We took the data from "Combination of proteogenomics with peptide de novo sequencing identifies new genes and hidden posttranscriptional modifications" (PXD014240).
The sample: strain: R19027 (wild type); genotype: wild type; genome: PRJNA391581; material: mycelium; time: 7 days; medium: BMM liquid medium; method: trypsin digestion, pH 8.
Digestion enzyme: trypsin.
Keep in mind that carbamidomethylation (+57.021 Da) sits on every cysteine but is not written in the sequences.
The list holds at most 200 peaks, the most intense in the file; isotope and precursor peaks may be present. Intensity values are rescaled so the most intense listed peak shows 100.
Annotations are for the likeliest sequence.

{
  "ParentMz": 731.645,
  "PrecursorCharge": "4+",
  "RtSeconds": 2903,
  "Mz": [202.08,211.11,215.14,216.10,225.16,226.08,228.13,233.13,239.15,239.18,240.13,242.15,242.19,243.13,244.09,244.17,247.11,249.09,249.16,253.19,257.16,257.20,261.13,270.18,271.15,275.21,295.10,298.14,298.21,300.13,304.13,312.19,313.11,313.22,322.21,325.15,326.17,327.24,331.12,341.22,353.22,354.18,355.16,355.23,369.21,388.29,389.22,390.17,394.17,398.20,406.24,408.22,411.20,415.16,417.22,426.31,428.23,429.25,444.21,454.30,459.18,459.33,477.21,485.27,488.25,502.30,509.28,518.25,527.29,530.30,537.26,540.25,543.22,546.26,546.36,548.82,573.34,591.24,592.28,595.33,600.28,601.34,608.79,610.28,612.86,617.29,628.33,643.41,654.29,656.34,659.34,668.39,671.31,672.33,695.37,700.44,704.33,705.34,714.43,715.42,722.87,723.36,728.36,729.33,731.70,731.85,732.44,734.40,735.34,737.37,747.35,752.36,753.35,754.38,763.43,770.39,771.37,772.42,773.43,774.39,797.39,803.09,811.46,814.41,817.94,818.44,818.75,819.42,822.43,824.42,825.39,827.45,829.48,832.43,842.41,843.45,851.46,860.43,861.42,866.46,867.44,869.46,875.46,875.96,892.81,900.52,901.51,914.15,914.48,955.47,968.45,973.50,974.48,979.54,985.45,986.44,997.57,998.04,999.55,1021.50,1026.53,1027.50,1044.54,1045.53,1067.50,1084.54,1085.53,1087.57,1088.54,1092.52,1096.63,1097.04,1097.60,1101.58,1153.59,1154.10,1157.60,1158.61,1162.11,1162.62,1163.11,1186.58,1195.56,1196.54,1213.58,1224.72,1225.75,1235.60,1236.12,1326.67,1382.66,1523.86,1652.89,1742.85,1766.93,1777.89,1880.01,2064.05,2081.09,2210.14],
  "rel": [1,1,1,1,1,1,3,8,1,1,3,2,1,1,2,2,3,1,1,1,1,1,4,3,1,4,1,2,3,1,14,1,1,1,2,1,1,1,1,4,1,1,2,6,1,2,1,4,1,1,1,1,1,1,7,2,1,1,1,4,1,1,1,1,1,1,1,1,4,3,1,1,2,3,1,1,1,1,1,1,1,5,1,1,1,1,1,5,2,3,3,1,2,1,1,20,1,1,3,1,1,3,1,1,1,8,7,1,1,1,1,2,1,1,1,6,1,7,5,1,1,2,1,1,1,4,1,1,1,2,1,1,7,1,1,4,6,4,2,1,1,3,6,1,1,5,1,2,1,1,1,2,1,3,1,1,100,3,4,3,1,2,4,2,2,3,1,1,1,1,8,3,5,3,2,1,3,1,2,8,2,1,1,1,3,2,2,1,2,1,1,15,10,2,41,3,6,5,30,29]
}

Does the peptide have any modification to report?
Yes, the following: oxidation on M6.

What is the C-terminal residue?
Lysine, i.e. K.

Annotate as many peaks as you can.
275.21 y(2) +KK, 388.29 y(3) +L, 459.33 y(4) +A, 546.36 y(5) +S, 643.41 y(6) +P, 322.21 y(6)^2, 215.14 y(6)^3, 700.44 y(7) +G, 829.48 y(8) +E, 900.52 y(9) +A, 997.57 y(10) +P, 1096.63 y(11) +V, 548.82 y(11)^2, 1224.72 y(12) +K, 612.86 y(12)^2, 1523.86 y(15) +GNQ, 1652.89 y(16) +E, 1766.93 y(17) +N, 1880.01 y(18) +I, 2081.09 y(20) +SN, 2210.14 y(21) +E, 1162.11 y(22)^2 +I, 298.21 b(3) +AII, 355.23 b(4) +G, 454.30 b(5) +V, 601.34 b(6) +M[+15.9949], 714.43 b(7) +I, 843.45 b(8) +E, 1044.54 b(10) +SN, 1157.60 b(11) +I, 257.20 y(2)-18, 811.46 y(8)-18, 406.24 y(8)-18^2, 979.54 y(10)-18, 668.39 y(13)-17^2, 817.94 y(16)-18^2, 818.44 y(16)-17^2, 875.46 y(17)-17^2, 2064.05 y(20)-17, 1097.04 y(21)-17^2, 1153.59 y(22)-17^2, 1026.53 b(10)-18, 1027.50 b(10)-17, 327.24 a(4), 426.31 a(5), 573.34 a(6), 202.08 int SN, 216.10 int NE-28, 226.08 int NE-18, 228.13 int NI, 233.13 int M[+15.9949]I-28, 242.19 int LK, 243.13 int IE, 244.09 int NE, 247.11 int VM[+15.9949], 257.16 int QK, 261.13 int M[+15.9949]I, 270.18 int IGV, 298.14 int PAE, 300.13 int GNQ, 304.13 int GVM[+15.9949], 313.11 int ESN-18, 313.22 int ALK, 331.12 int ESN, 355.16 int PAEG, 369.21 int PSAL, 390.17 int M[+15.9949]IE, 415.16 int NEGN, 417.22 int IGVM[+15.9949], 428.23 int GNQK, 444.21 int IESN, 875.96 y(17)-17^2 M+1, 1154.10 y(22)-17^2 M+1, 1158.61 b(11) M+1

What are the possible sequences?
1. AIIGVM[+15.9949]IESNINEGNQKVPAEGPSALKK [very high, 99%]

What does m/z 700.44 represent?
That's y(7) at m/z 700.44, in other words the last 7 residues (GPSALKK), charge 1+.

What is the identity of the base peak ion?
The ion at m/z 997.57 is y(10), corresponding to the last 10 residues (PAEGPSALKK), charge 1+.

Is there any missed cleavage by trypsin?
Yes, 2: after K17 and K27.